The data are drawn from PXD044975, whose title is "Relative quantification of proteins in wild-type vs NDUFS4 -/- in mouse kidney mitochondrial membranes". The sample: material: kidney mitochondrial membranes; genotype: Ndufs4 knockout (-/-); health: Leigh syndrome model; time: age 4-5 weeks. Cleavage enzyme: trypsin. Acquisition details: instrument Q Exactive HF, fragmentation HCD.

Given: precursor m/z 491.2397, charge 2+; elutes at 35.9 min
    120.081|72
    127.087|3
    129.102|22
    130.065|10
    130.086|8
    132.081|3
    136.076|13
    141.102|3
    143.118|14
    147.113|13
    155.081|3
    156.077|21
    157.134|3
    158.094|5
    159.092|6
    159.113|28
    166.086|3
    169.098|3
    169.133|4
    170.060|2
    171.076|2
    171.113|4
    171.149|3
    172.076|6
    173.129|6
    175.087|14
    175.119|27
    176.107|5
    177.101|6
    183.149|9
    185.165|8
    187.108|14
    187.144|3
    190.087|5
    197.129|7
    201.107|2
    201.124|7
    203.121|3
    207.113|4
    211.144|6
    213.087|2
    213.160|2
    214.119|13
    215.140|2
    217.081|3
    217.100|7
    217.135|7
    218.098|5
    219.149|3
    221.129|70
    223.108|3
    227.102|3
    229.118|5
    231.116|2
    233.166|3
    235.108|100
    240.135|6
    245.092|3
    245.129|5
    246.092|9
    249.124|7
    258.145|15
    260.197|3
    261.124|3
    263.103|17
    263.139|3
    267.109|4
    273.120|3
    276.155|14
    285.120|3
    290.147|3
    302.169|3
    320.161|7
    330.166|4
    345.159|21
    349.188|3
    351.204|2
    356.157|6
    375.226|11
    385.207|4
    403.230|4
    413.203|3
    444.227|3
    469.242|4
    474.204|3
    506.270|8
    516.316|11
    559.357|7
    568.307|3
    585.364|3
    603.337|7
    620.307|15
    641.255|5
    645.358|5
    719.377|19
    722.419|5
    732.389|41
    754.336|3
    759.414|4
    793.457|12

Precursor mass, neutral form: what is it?
That works out to 980.465 Da: (m/z − 1.00728) × 2.

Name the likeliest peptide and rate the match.
1. DFVNMVEK (confidence 0.99)

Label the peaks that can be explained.
147.113 = y1; 276.155 = y2; 375.226 = y3; 506.270 = y4; 620.307 = y5; 719.377 = y6; 263.103 = b2; 129.102 = y1-18; 130.086 = y1-17; 258.145 = y2-18; 245.092 = b2-18; 235.108 = a2; 345.159 = internal VNM; 444.227 = internal VNMV; 474.204 = internal NMVE; 120.081 = immonium F

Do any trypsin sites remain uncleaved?
Count: 0.